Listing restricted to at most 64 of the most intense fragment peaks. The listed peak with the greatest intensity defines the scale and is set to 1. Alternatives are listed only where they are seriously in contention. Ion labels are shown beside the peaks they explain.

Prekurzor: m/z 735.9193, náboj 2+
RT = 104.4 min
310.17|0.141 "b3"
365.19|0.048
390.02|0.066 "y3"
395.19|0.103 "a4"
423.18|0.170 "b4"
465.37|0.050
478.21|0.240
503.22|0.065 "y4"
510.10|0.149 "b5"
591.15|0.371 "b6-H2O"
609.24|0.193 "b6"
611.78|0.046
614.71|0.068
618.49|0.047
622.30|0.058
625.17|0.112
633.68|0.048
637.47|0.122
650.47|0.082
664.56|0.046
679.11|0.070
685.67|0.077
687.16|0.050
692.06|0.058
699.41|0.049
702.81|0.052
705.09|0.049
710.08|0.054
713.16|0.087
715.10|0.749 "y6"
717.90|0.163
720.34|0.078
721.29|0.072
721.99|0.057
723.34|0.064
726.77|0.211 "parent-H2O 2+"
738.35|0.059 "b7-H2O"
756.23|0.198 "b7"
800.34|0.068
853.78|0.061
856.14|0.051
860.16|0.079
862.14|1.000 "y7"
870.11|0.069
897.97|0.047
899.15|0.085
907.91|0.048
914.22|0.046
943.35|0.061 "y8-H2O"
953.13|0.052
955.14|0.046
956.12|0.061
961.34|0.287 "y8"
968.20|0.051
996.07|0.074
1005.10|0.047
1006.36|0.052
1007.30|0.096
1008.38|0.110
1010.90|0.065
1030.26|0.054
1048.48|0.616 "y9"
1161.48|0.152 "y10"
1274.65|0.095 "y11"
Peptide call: PVLISVFPDINTR, 99%
Modifications: none; Chemical formula: C68H111N17O19; Matched intensity: 59%; Bond coverage: 8 of 12; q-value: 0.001; Measured neutral mass: 1469.824 Da

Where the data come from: Proteins were digested with trypsin. The fragmentation method was CID, and the measurements were made on Orbitrap Fusion Lumos. Expect fragment mass errors of up to 0.5 m/z.